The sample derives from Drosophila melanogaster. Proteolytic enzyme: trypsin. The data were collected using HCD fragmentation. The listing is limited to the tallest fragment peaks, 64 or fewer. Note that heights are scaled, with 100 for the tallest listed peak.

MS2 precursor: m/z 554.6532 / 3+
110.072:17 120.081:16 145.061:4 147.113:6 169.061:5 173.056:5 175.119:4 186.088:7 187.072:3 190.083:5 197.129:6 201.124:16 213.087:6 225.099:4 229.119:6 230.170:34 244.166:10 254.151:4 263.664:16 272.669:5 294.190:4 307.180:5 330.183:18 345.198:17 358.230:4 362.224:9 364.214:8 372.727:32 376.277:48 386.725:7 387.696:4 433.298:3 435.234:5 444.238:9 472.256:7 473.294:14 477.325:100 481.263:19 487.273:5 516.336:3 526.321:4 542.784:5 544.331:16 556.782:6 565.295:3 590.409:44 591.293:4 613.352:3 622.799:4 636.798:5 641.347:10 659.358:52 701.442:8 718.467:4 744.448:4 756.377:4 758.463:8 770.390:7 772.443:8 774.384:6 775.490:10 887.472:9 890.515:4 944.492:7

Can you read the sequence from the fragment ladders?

The precursor, m/z 554.6532 with charge state 3+, has neutral mass 1660.938 Da.

Reading the y ions from the C-terminus, with water plus a proton (19.018) as the start:
y1 376.277: +357.259 = K(+229.16)
y2 477.325: +101.048 = T
y3 590.409: +113.084 = L/I
y4 718.467: +128.058 = Q
y5 775.490: +57.023 = G
y6 890.515: +115.025 = D
Interval from the last y ion to the full peptide (MH+): 771.43 = residues left unassigned

b series, reading in from the N-terminus, initial value a proton (1.007):
b2 473.294: +472.287 = a gap, perhaps D + K(+229.16)
b3 544.331: +71.037 = A
b4 659.358: +115.027 = D
b5 772.443: +113.085 = L/I
b6 887.472: +115.029 = D
b7 944.492: +57.020 = G

From these steps alone: [472.287 Da]ADLDGQLTK[TMT6plex]. Mass does not tell L from I, so L stands for either.

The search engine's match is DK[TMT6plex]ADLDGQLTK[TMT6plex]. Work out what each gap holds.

DK[TMT6plex] accounts for the 472.287 gap (calc. 472.285).
Whole peptide: calculated 1660.940 Da, measured 1660.938.

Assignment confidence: 0.99
Peak annotations: y1 at 376.277 | y2 at 477.325 | y3 at 590.409 | y4 at 718.467 | y5 at 775.490 | y6 at 890.515 | b2 at 473.294 | b3 at 544.331 | b3 2+ at 272.669 | b4 at 659.358 | b4 2+ at 330.183 | b5 at 772.443 | b5 2+ at 386.725 | b6 at 887.472 | b6 2+ at 444.238 | b7 at 944.492 | y4-NH3 at 701.442 | y5-NH3 at 758.463 | b3-H2O at 526.321 | b3-H2O 2+ at 263.664 | b4-H2O at 641.347 | b6-H2O 2+ at 435.234 | a3 at 516.336 | a5 at 744.448 | int(DG-CO) at 145.061 | int(DG) at 173.056 | int(GQ) at 186.088 | int(AD) at 187.072 | int(DL-CO) at 201.124 | int(DL) at 229.119 | whole tag at 230.170